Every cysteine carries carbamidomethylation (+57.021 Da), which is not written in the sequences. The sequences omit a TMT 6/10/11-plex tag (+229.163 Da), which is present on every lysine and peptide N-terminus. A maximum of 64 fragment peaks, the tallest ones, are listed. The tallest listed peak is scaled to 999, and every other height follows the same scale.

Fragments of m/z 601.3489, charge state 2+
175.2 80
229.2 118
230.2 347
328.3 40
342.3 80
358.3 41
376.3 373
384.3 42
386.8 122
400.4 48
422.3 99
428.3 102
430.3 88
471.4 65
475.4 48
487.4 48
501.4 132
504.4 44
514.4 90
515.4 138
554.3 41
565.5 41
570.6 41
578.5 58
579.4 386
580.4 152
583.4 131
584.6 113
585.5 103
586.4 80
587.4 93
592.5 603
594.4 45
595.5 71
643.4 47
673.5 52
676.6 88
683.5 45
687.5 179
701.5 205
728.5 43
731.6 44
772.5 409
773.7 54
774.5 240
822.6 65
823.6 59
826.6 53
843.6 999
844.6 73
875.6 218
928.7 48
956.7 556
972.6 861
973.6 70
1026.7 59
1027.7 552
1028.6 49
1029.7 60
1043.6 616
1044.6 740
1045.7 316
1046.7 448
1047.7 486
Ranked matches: {"PTSWAAIAR": 0.99}
Calculated monoisotopic mass: 1200.6818 Da; Cleavages seen: 8 of 8; Protein: YTH domain-containing family protein 3 (YTHDF3, Q7Z739); Position in protein: 235-243; Species: Homo sapiens; Residues the ladder does not order: none
Fragment ions: 843.6 b(6) | 592.5 precursor-H2O^2+ | 956.7 b(7) | 1027.7 b(8) | 772.5 b(5) | 774.5 y(7) | 875.6 y(8) | 701.5 b(4) | 687.5 y(6) | 515.4 b(3) | 501.4 y(5) | 229.2 y(2)-NH3 | 428.3 b(2) | 430.3 y(4) | 175.2 y(1) | 342.3 y(3)-NH3 | 844.6 b(6) iso1 | 773.7 b(5) iso1 | 826.6 b(6)-NH3 | 673.5 a(4) | 1028.6 b(8) iso1 | 400.4 a(2) | 487.4 a(3) | 928.7 a(7) | 683.5 b(4)-H2O

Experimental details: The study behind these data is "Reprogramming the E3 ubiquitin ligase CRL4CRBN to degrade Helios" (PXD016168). The sample material stems from Homo sapiens. The study develops small-molecule molecular glues that reprogram the CRL4-CRBN E3 ligase to degrade the Treg transcription factor Helios. Global proteomics in Jurkat cells treated with DMSO (triplicate) or 1 µM of compound ALV1 or ALV2 for 4 hours assesses degradation selectivity, with all conditions multiplexed in one TMT 11-plex pool analysed as 24 fractions. Sample conditions: run type: fraction series; strain: Jurkat; material: cells; health: T-cell acute lymphoblastic leukemia cell line; time: 4 hours; tmt channels: vehicle (DMSO) x3, ALV1 1 µM, ALV2 1 µM; fraction: 13. Digestion: trypsin. The mass spectrometer used was Orbitrap Fusion Lumos, with CID as the fragmentation method. Fragment masses are of low resolution, good to about 0.5 m/z.